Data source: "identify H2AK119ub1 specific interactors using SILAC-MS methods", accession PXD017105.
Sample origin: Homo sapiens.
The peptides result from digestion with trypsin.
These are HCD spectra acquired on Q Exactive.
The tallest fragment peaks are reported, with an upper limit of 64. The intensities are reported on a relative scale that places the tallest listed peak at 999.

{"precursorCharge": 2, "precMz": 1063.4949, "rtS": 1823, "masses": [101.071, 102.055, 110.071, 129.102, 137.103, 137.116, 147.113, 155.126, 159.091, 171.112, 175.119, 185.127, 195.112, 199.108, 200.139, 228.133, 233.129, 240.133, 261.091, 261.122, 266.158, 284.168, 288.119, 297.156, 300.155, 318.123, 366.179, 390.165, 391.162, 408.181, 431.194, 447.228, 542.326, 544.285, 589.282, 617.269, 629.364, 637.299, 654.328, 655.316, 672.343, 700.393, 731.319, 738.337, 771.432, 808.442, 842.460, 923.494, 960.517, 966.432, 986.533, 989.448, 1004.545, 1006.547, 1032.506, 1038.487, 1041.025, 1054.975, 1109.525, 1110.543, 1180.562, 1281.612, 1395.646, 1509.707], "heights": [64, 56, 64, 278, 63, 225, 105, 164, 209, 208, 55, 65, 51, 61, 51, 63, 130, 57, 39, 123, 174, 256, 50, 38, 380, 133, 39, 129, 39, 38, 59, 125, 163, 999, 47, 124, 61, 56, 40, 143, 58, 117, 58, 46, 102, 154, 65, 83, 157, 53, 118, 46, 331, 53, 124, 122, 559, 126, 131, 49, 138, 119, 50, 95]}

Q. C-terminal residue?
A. That is lysine (K).

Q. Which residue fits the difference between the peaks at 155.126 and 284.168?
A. The observed gap, 129.042, agrees with the residue mass of glutamate (E), 129.043.

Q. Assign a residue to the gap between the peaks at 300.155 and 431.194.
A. The step is 131.039; methionine (M) has residue mass 131.040 and matches it.

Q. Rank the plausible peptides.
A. LGEMWNNTAADDK[+8.0142]QPYEK[+8.0142] (confidence 99%)

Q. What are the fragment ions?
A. 544.29 (y4); 300.16 (b3); 284.17 (y2); 137.12 (y1-H2O); 159.09 (immonium W); 171.11 (b2); 266.16 (y2-H2O); 155.13 (y1); 808.44 (y6); 655.32 (y5-NH3); 1180.56 (y10); 318.12 (internal-MW); 1109.53 (y9); 233.13 (internal-PY-CO); 390.17 (internal-PYE); 1054.98 (precursor-NH3^2); 447.23 (y3); 617.27 (b5); 261.12 (internal-PY); 1038.49 (y8); 1281.61 (y11); 1509.71 (y13); 923.49 (y7); 101.07 (immonium Q); 431.19 (b4); 672.34 (y5); 731.32 (b6); 102.06 (immonium E); 1395.65 (y12); 654.33 (y5-H2O); 261.09 (internal-EM)

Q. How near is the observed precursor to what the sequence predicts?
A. Theoretical m/z 1063.4951; mass error -0.2 ppm.

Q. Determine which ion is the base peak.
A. m/z 544.285: y4, the last 4 residues (PYEK), charge 1+.